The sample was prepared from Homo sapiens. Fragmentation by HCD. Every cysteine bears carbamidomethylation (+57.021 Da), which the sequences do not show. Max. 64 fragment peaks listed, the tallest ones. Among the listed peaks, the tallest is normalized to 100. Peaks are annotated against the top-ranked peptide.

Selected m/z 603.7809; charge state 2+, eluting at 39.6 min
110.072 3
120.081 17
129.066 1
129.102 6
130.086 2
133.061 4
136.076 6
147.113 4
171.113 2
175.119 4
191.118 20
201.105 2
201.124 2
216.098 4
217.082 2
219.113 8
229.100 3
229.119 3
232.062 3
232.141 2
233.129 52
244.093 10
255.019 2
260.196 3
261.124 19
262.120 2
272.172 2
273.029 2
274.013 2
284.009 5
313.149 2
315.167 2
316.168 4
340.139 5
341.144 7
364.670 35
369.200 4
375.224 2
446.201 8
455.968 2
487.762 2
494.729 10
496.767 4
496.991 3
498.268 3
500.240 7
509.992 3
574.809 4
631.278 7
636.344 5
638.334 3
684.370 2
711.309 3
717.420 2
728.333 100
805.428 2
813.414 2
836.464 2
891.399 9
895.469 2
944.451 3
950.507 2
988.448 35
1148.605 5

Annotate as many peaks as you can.
mz,ion
175.119,y1
232.141,y2
369.200,y3
500.240,y4
631.278,y5
728.333,y6
364.670,y6 2+
891.399,y7
446.201,y7 2+
988.448,y8
494.729,y8 2+
219.113,b2
316.168,b3
711.309,y6-NH3
201.105,b2-H2O
191.118,a2
229.100,internal-PM
233.129,internal-PY-CO
261.124,internal-PY
110.072,H immonium
120.081,F immonium
136.076,Y immonium

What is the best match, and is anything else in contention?
* AFPYPMMHGR: almost certain